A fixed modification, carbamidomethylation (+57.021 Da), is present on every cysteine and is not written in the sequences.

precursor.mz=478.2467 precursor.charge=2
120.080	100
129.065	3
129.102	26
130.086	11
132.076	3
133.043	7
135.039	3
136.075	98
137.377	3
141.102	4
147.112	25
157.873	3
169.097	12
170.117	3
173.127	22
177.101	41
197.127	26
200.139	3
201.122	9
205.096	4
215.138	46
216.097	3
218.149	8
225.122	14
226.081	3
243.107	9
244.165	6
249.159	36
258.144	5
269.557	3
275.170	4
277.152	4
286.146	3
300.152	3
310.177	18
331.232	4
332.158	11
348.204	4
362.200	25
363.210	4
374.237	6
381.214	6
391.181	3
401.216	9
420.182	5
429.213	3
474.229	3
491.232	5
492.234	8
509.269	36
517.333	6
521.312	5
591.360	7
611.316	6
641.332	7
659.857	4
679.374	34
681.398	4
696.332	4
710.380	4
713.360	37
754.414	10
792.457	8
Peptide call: ELGFFSQK, probability 99%
Modified residues: none | Theoretical neutral mass: 954.4811 Da | Precursor mass error: -2.3 ppm | Matched intensity: 40% | Backbone bonds with an ion: 6 of 7 | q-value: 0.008 | Source protein: Centromere/kinetochore protein zw10 homolog (czw-1, Q19642) | Residues: 364-371 | Taxon: Caenorhabditis elegans | Observed mass: 954.479 Da
Fragment ions:
120.080	100 "F immonium"
129.065	3 "none"
129.102	26 "y1-18"
130.086	11 "y1-17"
132.076	3 "none"
133.043	7 "none"
135.039	3 "none"
136.075	98 "none"
137.377	3 "none"
141.102	4 "none"
147.112	25 "y1"
157.873	3 "none"
169.097	12 "none"
170.117	3 "none"
173.127	22 "none"
177.101	41 "none"
197.127	26 "none"
200.139	3 "none"
201.122	9 "none"
205.096	4 "none"
215.138	46 "a2"
216.097	3 "none"
218.149	8 "none"
225.122	14 "b2-18"
226.081	3 "none"
243.107	9 "none"
244.165	6 "none"
249.159	36 "none"
258.144	5 "y2-17"
269.557	3 "none"
275.170	4 "y2"
277.152	4 "none"
286.146	3 "none"
300.152	3 "b3"
310.177	18 "none"
331.232	4 "none"
332.158	11 "none"
348.204	4 "none"
362.200	25 "y3"
363.210	4 "none"
374.237	6 "none"
381.214	6 "none"
391.181	3 "none"
401.216	9 "none"
420.182	5 "none"
429.213	3 "b4-18"
474.229	3 "none"
491.232	5 "none"
492.234	8 "none"
509.269	36 "y4"
517.333	6 "none"
521.312	5 "none"
591.360	7 "none"
611.316	6 "none"
641.332	7 "none"
659.857	4 "none"
679.374	34 "none"
681.398	4 "none"
696.332	4 "y6-17"
710.380	4 "none"
713.360	37 "y6"
754.414	10 "none"
792.457	8 "none"

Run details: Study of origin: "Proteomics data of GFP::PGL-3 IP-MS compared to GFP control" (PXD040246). The sample originates from Caenorhabditis elegans. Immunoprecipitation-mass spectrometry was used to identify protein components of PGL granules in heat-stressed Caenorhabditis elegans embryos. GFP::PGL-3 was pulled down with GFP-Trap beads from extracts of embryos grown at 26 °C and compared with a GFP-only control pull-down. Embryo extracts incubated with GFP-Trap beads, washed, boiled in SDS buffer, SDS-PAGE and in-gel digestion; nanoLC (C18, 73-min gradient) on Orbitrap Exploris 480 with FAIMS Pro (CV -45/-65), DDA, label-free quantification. Sample conditions: material: embryos; treatment: heat stress (26 °C); extract: GFP-Trap immunoprecipitation. Digestion enzyme: trypsin. How were the spectra acquired? On Orbitrap Exploris 480, using HCD.